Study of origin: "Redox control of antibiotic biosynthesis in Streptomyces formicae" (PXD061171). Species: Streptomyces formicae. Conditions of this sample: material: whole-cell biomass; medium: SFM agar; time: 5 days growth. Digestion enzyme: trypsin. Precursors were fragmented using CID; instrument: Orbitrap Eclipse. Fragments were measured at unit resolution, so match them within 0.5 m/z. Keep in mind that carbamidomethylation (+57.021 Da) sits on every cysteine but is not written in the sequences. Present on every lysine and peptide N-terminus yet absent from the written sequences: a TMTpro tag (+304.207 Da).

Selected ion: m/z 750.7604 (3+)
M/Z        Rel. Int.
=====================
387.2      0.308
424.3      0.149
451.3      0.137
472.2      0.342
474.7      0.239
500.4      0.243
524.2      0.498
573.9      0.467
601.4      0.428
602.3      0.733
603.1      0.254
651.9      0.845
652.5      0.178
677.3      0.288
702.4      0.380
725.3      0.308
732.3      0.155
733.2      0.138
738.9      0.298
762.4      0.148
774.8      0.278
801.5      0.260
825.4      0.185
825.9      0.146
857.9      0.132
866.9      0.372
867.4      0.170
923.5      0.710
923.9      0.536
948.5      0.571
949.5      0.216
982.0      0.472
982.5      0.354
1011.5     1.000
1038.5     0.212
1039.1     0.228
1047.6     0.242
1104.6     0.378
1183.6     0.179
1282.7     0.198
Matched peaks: 387.2 y3, 500.4 y4, 601.4 y5, 702.4 y6, 801.5 y7, 948.5 y8, 524.2 y9^2, 1104.6 y10, 762.4 b5, 573.9 b9^2, 725.3 b12^2, 774.8 b13^2, 825.4 b14^2, 982.0 b17^2, 1039.1 b18^2, 866.9 b15-18^2, 923.5 b16-18^2, 474.7 y8^2 or b7^2, 602.3 y11^2 or b10^2, 651.9 y12^2 or b11^2, 1047.6 b8 or y9, 949.5 y8 M+1
Leading candidate: GDDAVGEVVGVFVTTLVLR (very high, 99%)
Modified residues: only the fixed ones
Monoisotopic mass: 2249.2592 Da
Cleavages seen: 11 of 18
Species: Streptomyces formicae
Neutral mass: 2249.259 Da
Residues the ladder does not order: G1-V5, G6-V9